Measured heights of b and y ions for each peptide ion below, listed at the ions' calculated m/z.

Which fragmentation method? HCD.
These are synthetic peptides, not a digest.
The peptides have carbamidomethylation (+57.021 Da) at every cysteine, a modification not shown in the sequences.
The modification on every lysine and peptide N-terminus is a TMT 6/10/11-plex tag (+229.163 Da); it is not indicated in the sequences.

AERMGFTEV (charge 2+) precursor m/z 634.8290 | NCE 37
118.09, 0.156 y1+
247.13, 0.091 y2+
301.21, 0.195 b1+
348.18, 0.117 y3+
359.20, 0.065 b4++
387.71, 0.130 b5++
430.25, 0.286 b2+
461.24, 0.208 b6++
511.77, 0.416 b7++
576.29, 1.000 b8++
586.35, 0.091 b3+
774.41, 0.052 b5+
839.41, 0.221 y7+
921.48, 0.039 b6+
968.45, 0.143 y8+

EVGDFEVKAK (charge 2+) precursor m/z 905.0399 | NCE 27
359.21, 0.390 b1+
376.28, 0.270 y1+
447.31, 0.200 y2+
458.28, 0.310 b2+
515.30, 0.060 b3+
590.38, 0.720 y6++
630.33, 1.000 b4+
647.89, 0.060 y7++
676.40, 0.090 y8++
681.89, 0.120 b8++
717.41, 0.190 b9++
725.94, 0.350 y9++
777.40, 0.110 b5+
804.57, 0.210 y3+
1005.51, 0.140 b7+
1032.68, 0.070 y5+
1179.75, 0.580 y6+
1351.80, 0.180 y8+
1362.77, 0.070 b8+
1433.80, 0.050 b9+
1450.87, 0.120 y9+

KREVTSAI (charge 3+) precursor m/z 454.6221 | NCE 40
132.10, 0.960 y1+
203.14, 0.260 y2+
294.22, 0.020 b1++
372.27, 0.110 b2++
436.79, 0.240 b3++
486.32, 0.130 b4++
536.85, 0.390 b5++
580.36, 1.000 b6++
615.88, 0.240 b7++

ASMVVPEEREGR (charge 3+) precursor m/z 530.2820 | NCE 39
175.12, 0.160 y1+
232.14, 0.420 y2+
259.15, 0.270 y4++
301.21, 0.140 b1+
323.67, 0.860 y5++
361.18, 0.150 y3+
388.24, 0.320 b2+
436.71, 0.330 y7++
486.25, 0.080 y8++
517.28, 0.040 y4+
519.28, 1.000 b3+
535.78, 0.030 y9++
614.83, 0.050 b9++
618.35, 0.860 b4+
644.82, 0.080 y11++
646.33, 0.060 y5+
679.35, 0.040 b10++
707.86, 0.040 b11++
775.37, 0.020 y6+
872.42, 0.160 y7+
943.51, 0.040 b7+
971.49, 0.020 y8+
1072.55, 0.010 b8+